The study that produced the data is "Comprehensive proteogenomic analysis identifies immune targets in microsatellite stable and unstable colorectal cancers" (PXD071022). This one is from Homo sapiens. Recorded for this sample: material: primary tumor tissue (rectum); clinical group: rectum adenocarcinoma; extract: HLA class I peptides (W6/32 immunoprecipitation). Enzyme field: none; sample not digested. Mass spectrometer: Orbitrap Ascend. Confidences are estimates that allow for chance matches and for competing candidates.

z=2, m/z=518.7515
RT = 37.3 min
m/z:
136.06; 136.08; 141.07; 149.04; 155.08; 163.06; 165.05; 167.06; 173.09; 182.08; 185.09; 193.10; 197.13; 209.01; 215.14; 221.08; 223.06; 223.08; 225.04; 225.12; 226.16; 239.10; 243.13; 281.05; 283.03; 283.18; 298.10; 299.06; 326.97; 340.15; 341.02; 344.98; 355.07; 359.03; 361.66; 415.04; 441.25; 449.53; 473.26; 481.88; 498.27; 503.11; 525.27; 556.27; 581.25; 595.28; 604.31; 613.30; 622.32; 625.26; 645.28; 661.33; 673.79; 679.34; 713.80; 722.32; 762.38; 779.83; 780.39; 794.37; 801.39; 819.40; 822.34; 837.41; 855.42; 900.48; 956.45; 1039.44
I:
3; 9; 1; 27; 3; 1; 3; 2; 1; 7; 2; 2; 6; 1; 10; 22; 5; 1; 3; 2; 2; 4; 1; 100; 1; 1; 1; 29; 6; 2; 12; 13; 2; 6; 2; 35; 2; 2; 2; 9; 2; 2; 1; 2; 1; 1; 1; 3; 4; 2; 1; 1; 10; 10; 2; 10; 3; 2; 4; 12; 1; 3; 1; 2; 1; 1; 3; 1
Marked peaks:
imm Y: 136.08
y(1): 182.08
a(2): 215.14
b(2)-H2O: 225.12
y(2): 239.10
b(2): 243.13
y(3): 340.15
y(5): 525.27
y(6)-H2O: 604.31
y(6): 622.32
y(7)-H2O: 661.33
y(7): 679.34
b(8)-H2O: 780.39
y(8): 794.37
b(9)-H2O: 837.41
b(9): 855.42
Proposed peptide: ELDGPKGTGY
Posterior probability: 99%
Mods: none
Monoisotopic mass: 1035.4873 Da
Error: +1.1 ppm
Explained intensity: 16%
From protein: Signal transducer and activator of transcription 1-alpha/beta (STAT1, P42224)
Organism: Homo sapiens
Observed mass: 1035.488 Da